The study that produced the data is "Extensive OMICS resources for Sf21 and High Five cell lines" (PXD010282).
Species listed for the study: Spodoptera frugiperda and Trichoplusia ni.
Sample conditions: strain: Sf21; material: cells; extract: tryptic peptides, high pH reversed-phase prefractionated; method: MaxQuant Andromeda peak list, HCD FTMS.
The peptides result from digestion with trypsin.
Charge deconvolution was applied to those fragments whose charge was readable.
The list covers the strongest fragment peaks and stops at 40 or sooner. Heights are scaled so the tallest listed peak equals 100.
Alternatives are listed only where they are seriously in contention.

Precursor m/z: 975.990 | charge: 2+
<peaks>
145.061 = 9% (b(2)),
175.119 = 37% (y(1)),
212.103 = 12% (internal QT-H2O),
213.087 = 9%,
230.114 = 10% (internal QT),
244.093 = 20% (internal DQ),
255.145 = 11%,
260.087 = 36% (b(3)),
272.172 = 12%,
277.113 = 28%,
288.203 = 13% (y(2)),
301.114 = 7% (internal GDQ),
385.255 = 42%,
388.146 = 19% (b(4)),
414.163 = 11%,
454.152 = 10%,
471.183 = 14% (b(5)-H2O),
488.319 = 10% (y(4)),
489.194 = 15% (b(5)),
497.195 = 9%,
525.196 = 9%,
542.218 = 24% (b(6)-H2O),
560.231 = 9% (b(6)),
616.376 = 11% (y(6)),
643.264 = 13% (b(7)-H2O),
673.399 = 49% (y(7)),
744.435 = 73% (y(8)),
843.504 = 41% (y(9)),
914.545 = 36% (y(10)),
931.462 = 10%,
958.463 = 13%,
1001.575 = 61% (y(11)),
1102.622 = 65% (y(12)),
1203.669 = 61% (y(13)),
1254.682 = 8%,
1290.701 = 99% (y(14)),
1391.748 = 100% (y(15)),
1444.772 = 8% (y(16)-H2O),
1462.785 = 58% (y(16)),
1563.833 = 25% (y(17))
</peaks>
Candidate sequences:
  SGDQTATSTTSAVAGGATVLR, probability 99%
Calculated monoisotopic mass: 1949.9654 Da
Matched intensity: 84%
Precursor neutral mass: 1949.965 Da